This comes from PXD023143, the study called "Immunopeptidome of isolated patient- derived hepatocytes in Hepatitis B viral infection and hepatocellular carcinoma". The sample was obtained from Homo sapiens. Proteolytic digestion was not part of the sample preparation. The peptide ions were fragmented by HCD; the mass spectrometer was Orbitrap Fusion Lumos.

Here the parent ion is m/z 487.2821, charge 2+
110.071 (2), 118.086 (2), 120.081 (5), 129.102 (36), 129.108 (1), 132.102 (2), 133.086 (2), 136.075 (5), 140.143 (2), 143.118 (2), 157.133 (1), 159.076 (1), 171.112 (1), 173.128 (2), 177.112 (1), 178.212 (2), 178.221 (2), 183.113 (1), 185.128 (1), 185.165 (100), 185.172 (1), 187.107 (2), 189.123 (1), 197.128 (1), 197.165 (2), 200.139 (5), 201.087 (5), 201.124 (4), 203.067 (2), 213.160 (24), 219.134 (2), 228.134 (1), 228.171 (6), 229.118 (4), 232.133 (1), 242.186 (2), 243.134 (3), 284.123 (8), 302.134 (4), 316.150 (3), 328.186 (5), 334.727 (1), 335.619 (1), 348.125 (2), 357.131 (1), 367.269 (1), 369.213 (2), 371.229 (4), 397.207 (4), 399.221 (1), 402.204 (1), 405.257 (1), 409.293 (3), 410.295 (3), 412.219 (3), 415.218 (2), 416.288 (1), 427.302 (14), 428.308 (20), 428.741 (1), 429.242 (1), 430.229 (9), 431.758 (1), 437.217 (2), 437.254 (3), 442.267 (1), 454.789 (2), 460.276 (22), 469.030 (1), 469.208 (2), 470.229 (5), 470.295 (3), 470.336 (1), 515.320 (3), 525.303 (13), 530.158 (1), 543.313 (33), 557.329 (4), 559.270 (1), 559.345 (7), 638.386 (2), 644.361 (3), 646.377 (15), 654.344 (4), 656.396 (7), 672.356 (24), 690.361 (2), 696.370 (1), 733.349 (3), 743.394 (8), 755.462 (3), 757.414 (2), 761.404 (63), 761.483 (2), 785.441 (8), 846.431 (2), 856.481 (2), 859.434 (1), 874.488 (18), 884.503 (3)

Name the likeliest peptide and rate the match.
VLDSVKLEA 99%

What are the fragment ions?
* 185.165 = a(2)
* 187.107 = SV internal
* 201.087 = y(2)-H2O
* 201.124 = LD-CO internal
* 203.067 = DS internal
* 213.160 = b(2)
* 228.171 = VK internal
* 229.118 = LD internal
* 242.186 = KL internal
* 243.134 = LE internal
* 284.123 = DSV-H2O internal
* 302.134 = DSV internal
* 316.150 = LDS internal
* 328.186 = b(3)
* 371.229 = KLE internal
* 397.207 = b(4)-H2O
* 415.218 = b(4)
* 428.741 = y(8)-H2O++
* 429.242 = y(8)-H2O++ 13C
* 430.229 = DSVK internal
* 442.267 = y(4)-H2O
* 460.276 = y(4)
* 470.295 = VKLE internal
* 559.345 = y(5)
* 646.377 = y(6)
* 743.394 = y(7)-H2O
* 755.462 = b(7)
* 761.404 = y(7)
* 856.481 = y(8)-H2O
* 874.488 = y(8)
* 884.503 = b(8)